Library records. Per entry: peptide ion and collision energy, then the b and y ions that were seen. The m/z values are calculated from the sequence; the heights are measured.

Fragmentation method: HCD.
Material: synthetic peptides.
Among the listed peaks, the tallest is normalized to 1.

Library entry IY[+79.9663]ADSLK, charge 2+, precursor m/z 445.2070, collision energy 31
147.113|0.54 [y1]  260.197|0.14 [y2]  347.229|0.35 [y3]  357.121|0.46 [b2]  428.158|0.13 [b3]
462.256|0.12 [y4]  533.293|0.49 [y5]  543.185|0.17 [b4]  630.217|0.15 [b5]  776.323|1.00 [y6]

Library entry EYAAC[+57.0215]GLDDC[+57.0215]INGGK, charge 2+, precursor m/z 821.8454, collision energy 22
147.113|0.04 [y1]  204.134|0.13 [y2]  261.156|0.29 [y3]  293.113|0.31 [b2]  364.150|0.55 [b3]
375.199|0.31 [y4]  435.187|0.45 [b4]  595.218|0.31 [b5]  604.755|0.34 [y11^2]  640.274|0.34 [y12^2]
648.313|0.11 [y6]  652.240|0.04 [b6]  675.792|0.61 [y13^2]  757.324|0.06 [y14^2]  763.340|0.24 [y7]
765.324|0.30 [b7]  878.367|0.74 [y8]  880.351|0.07 [b8]  991.451|0.21 [y9]  995.378|0.05 [b9]
1048.473|1.00 [y10]  1208.503|0.74 [y11]  1268.492|0.16 [b11]  1279.541|0.37 [y12]  1350.578|0.17 [y13]

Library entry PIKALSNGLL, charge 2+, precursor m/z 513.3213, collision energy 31
132.102|0.50 [y1]  211.144|0.16 [b2]  245.186|0.15 [y2]  339.239|0.10 [b3]  391.232|0.16 [b8^2]
410.276|0.15 [b4]  447.774|0.06 [b9^2]  523.360|0.12 [b5]  610.392|0.07 [b6]  724.435|0.06 [b7]
781.457|1.00 [b8]  815.499|0.20 [y8]  894.541|0.20 [b9]  928.583|0.08 [y9]

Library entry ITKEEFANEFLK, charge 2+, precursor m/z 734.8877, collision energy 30
147.113|0.28 [y1]  215.139|0.26 [b2]  260.197|0.21 [y2]  343.234|0.08 [b3]  407.265|0.26 [y3]
472.277|0.34 [b4]  601.319|0.10 [b5]  627.822|1.00 [y10^2]  650.351|0.17 [y5]  678.346|0.64 [y11^2]
721.388|0.38 [y6]  868.456|0.52 [y7]  997.499|0.58 [y8]  1062.510|0.09 [b9]  1126.542|0.92 [y9]
1254.636|0.25 [y10]

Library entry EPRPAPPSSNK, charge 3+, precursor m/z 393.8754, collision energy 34
147.113|0.11 [y1]  261.156|0.19 [y2]  266.640|0.04 [y5^2]  315.166|0.15 [y6^2]  348.188|0.21 [y3]
383.204|0.04 [b3]  435.220|0.38 [y4]  532.273|1.00 [y5]  551.294|0.47 [b5]  629.325|0.11 [y6]

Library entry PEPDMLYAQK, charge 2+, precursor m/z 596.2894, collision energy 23
147.113|0.01 [y1]  227.103|0.65 [b2]  346.208|0.02 [y3]  439.182|0.01 [b4]  483.242|0.35 [y8^2]
509.272|0.04 [y4]  547.763|0.02 [y9^2]  622.356|0.02 [y5]  683.307|0.02 [b6]  753.396|0.03 [y6]
846.370|0.01 [b7]  868.423|0.02 [y7]  965.476|1.00 [y8]  1094.519|0.03 [y9]

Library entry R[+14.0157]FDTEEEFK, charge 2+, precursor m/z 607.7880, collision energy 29
147.113|0.29 [y1]  294.181|0.51 [y2]  396.680|0.02 [b6^2]  423.224|0.08 [y3]  433.219|0.15 [b3]
461.201|0.01 [b7^2]  534.267|0.04 [b4]  552.266|0.05 [y4]  663.310|0.20 [b5]  782.357|0.08 [y6]
792.352|0.34 [b6]  897.384|0.01 [y7]  921.395|1.00 [b7]  1044.452|0.03 [y8]  1068.463|0.40 [b8]

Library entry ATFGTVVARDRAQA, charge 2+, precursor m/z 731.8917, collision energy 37
173.092|0.13 [b2]  377.182|0.03 [b4]  443.746|0.02 [y8^2]  445.252|0.21 [y4]  478.230|0.03 [b5]
493.281|0.04 [y9^2]  543.804|0.04 [y10^2]  560.279|0.11 [y5]  587.820|0.12 [b11^2]  645.849|0.11 [y12^2]
687.368|0.15 [b13^2]  696.373|1.00 [y13^2]  886.485|0.03 [y8]  1018.532|0.11 [b10]  1143.623|0.03 [y11]

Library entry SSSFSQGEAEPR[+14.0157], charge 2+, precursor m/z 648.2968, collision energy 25
175.071|0.07 [b2]  189.135|0.02 [y1]  262.103|0.11 [b3]  286.187|0.54 [y2]  400.698|0.05 [y7^2]
409.172|0.07 [b4]  415.230|0.15 [y3]  444.215|0.11 [y8^2]  486.267|0.27 [y4]  496.204|0.08 [b5]
517.749|0.14 [y9^2]  561.265|0.17 [y10^2]  604.781|0.03 [y11^2]  615.310|0.17 [y5]  624.262|0.08 [b6]
672.331|1.00 [y6]  681.284|0.03 [b7]  800.390|0.45 [y7]  810.326|0.03 [b8]  881.364|0.03 [b9]
887.422|0.88 [y8]  1010.406|0.06 [b10]  1034.490|0.14 [y9]  1121.522|0.08 [y10]

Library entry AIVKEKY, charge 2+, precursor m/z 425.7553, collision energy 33
182.081|0.37 [y1]  185.128|0.52 [b2]  284.160|0.03 [y4^2]  284.197|0.05 [b3]  310.176|0.53 [y2]
333.695|0.20 [y5^2]  390.237|0.12 [y6^2]  412.292|0.03 [b4]  439.219|0.36 [y3]  541.334|0.13 [b5]
567.314|0.67 [y4]  666.382|1.00 [y5]  669.429|0.04 [b6]  779.466|0.06 [y6]